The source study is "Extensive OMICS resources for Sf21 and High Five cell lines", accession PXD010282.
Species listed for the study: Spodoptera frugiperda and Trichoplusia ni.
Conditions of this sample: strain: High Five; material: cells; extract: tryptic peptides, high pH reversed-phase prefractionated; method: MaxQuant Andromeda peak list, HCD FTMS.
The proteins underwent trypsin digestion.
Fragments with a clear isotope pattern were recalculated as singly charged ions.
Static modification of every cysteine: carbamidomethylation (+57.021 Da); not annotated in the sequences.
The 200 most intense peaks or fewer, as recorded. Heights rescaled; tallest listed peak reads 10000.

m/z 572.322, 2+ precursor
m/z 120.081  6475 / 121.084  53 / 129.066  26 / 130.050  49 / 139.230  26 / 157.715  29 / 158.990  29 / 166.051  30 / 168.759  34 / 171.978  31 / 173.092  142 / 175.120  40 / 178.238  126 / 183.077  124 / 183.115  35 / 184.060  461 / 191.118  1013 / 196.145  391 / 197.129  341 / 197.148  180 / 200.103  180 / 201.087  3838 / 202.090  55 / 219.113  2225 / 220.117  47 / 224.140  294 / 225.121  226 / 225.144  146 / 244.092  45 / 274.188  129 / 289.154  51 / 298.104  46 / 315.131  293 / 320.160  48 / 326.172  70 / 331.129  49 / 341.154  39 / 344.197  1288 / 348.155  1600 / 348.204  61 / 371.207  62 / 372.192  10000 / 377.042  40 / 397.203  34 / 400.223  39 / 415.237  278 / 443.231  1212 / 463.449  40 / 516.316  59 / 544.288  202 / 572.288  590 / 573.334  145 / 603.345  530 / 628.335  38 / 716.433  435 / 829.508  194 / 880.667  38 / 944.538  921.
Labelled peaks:
ion	m/z
y1	175.120
y2	274.188
y4	516.316
y5	603.345
y6	716.433
y7	829.508
y8	944.538
b2	200.103
b3	315.131
b6	628.335
b2-NH3	183.077
b3-NH3	298.104
Candidates, best first:
  AQDLISLEVR (confidence 90%)
Monoisotopic mass: 1142.6295 Da
Backbone bonds with an ion: 7 of 9
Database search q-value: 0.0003
Protein's organism: Trichoplusia ni
Precursor neutral mass: 1142.629 Da
Residues whose order the peaks leave open: A1-Q2, L7-E8